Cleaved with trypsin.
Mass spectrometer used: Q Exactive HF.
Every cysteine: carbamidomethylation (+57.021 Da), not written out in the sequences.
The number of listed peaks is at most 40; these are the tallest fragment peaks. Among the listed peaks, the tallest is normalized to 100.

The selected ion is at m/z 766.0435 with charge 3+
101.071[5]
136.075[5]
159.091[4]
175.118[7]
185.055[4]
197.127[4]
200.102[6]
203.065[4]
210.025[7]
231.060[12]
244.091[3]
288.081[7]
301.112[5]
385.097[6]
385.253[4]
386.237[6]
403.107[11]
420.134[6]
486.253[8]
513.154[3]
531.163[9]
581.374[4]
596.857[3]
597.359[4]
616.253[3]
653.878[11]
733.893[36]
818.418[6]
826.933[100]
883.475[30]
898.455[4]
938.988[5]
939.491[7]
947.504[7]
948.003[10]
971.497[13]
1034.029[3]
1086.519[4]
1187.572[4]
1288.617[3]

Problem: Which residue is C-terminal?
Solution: Arginine [R].

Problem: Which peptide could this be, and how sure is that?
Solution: DDGDQIWCNLNEVRPVPLR [99%]

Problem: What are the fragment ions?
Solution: y1 (175.118), y3 (385.253), y5 (581.374), y10^2+ (596.857), y11^2+ (653.878), y12^2+ (733.893), y13^2+ (826.933), y14^2+ (883.475), y15^2+ (947.504), b2 (231.060), b3 (288.081), b4 (403.107), b5 (531.163), y13-NH3^2+ (818.418), y15-NH3^2+ (938.988), b4-H2O (385.097), b5-H2O (513.154), a2 (203.065), int PV (197.127), int DQ (244.091), int GDQ (301.112), immonium Q (101.071), immonium W (159.091), y10^2+ 13C (597.359), y15-NH3^2+ 13C (939.491), y15^2+ 13C (948.003)

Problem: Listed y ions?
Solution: y1, y3, y5, y10, y11, y12, y13, y14 and y15.

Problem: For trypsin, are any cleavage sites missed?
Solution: It has none.

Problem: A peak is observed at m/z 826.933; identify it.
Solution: At m/z 826.933: y13^2+, corresponding to the last 13 residues (WCNLNEVRPVPLR), charge 2+.

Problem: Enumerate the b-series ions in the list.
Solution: b2, b3, b4 and b5.